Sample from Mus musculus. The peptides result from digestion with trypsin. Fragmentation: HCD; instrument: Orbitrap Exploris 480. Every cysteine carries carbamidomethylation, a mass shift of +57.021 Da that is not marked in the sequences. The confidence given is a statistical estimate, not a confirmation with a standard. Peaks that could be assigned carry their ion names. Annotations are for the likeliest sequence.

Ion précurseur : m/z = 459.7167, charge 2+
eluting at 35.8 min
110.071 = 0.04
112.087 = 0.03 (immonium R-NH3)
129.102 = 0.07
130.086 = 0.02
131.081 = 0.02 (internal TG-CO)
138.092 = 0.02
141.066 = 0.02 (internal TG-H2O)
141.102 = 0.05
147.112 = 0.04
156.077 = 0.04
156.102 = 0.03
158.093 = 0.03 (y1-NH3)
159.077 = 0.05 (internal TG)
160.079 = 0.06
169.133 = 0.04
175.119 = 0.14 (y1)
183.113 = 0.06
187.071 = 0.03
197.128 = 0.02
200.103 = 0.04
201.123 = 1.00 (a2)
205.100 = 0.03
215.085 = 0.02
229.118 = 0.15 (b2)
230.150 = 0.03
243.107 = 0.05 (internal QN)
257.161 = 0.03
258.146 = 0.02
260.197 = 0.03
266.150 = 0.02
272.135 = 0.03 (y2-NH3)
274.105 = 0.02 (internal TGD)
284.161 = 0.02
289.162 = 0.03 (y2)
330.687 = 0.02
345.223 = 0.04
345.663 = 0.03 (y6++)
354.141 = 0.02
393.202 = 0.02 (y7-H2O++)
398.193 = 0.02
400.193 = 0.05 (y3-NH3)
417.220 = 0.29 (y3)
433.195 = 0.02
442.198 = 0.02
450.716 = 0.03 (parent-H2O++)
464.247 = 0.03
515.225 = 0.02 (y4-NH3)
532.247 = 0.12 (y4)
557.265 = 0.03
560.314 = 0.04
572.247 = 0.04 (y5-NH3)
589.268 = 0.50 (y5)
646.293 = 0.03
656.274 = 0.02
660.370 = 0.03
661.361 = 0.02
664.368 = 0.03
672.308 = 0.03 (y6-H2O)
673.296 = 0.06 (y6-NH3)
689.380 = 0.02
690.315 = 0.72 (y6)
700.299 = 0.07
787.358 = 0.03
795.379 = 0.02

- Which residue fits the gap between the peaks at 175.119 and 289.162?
  The gap amounts to 114.043; the matching residue is asparagine (N) at residue mass 114.043.

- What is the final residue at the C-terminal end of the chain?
  R, that is, arginine.

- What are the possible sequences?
  1) DLTGDQNR, high, 99%

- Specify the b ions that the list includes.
  b2.

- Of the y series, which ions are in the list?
  y1, y2, y3, y4, y5 and y6.